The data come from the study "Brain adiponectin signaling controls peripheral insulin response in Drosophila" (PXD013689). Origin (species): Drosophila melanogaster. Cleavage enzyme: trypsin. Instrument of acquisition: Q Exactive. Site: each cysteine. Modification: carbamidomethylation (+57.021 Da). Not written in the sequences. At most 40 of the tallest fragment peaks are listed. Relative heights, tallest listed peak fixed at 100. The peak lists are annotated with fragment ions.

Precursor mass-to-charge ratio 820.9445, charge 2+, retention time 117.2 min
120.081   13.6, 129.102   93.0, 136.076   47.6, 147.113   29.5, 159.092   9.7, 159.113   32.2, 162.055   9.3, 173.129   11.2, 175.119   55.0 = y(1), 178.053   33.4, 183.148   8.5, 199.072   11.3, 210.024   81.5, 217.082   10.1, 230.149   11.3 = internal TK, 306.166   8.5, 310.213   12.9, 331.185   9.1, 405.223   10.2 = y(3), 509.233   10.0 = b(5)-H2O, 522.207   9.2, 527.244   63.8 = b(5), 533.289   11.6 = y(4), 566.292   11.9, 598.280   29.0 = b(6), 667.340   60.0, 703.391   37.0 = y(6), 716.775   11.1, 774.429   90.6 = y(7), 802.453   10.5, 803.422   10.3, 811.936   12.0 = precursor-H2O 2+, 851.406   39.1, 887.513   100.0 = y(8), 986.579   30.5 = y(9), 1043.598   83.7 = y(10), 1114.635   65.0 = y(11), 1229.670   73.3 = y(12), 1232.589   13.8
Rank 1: [-17.0265]-QATKDAGVIAGLQVMR
Confidence in the match: confident, 99%
Modified residues: cyclisation to pyroglutamate on the N-terminus
Formula: C70H121N21O22S
Mass error: +1.7 ppm
Matched intensity: 54%
Bond coverage: 10 of 15
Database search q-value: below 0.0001
Protein match: Endoplasmic reticulum chaperone BiP (Hsc70-3, P29844)
Taxon: Drosophila melanogaster
Order not fixed by the main ion series: Q1-K4, G11-L12, V14-M15